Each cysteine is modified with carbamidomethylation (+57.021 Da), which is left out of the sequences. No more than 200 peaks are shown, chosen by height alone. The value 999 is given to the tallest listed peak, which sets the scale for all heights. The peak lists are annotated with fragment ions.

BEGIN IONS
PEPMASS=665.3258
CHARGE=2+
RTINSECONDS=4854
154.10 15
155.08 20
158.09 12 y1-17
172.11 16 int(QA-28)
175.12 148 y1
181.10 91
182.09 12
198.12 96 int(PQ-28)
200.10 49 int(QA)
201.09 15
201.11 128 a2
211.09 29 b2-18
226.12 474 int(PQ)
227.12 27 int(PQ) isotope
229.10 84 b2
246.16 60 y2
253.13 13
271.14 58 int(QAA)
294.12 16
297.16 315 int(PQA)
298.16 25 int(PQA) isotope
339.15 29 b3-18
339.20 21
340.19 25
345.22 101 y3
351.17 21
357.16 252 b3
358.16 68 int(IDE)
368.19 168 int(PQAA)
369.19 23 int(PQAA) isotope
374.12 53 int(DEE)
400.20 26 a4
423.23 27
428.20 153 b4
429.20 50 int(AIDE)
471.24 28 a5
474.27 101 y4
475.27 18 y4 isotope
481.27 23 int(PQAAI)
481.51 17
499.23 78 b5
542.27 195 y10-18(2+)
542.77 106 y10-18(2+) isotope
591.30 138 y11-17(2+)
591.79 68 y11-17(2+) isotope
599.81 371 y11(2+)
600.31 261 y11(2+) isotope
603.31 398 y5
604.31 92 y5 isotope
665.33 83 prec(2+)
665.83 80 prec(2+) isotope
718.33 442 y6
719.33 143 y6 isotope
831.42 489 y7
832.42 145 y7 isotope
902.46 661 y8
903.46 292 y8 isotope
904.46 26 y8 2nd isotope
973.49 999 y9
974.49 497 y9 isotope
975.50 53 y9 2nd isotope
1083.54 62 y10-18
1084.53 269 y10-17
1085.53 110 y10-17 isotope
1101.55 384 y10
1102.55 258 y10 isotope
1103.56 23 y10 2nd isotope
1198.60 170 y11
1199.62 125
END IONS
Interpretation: MPQAAIDEEVAR (prob. 99%)
PTMs: none | Formula: C55H92N16O20S | Monoisotopic mass: 1328.6395 Da | Error: -1.8 ppm | Intensity explained: 96% | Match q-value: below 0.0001 | From protein: Probable ATP-binding component of ABC transporter (PA3187, Q9HZ51) | Taxon: Pseudomonas aeruginosa | Measured neutral mass: 1328.637 Da

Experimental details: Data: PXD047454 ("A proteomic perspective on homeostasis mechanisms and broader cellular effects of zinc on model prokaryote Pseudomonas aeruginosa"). Origin (species): Pseudomonas aeruginosa PAO1. Recorded for this sample: material: cells; medium: M9 minimal medium; time: 16 h (mid-log phase). Peptides were generated by digestion with trypsin. Data were collected on Q Exactive.